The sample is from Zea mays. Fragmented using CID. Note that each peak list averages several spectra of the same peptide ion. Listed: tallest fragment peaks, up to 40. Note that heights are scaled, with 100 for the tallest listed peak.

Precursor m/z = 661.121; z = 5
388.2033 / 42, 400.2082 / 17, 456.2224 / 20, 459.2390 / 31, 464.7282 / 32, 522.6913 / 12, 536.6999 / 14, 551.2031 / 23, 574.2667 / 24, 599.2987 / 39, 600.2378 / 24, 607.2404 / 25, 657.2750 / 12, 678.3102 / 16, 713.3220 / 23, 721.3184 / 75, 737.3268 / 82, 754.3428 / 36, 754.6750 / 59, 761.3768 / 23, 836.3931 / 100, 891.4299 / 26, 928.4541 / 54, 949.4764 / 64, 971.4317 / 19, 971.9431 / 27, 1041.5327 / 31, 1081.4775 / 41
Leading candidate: LHHPNLSELVGYC(+57.02)MEHGQHLLVYDFHR (almost certain)
Modified residues: carbamidomethylation on C13 | Molecular formula: C148H217N43O40S2 | Calculated mass: 3300.5709 Da | Share of listed intensity explained: 85% | Bond coverage: 14 of 26
Identified fragments:
  459.2390 y3
  574.2667 y4
  737.3268 y5
  836.3931 y6
  949.4764 y7
  761.3768 y12²⁺
  891.4299 y14²⁺
  971.4317 y15²⁺
  1081.4775 y17²⁺
  721.3184 y17³⁺
  754.3428 y18³⁺
  388.2033 b3
  599.2987 b5
  400.2082 b7²⁺
  928.4541 b8
  464.7282 b8²⁺
  1041.5327 b9
  456.2224 b8-NH3²⁺
  754.6750 y18³⁺+i
  971.9431 y15²⁺+i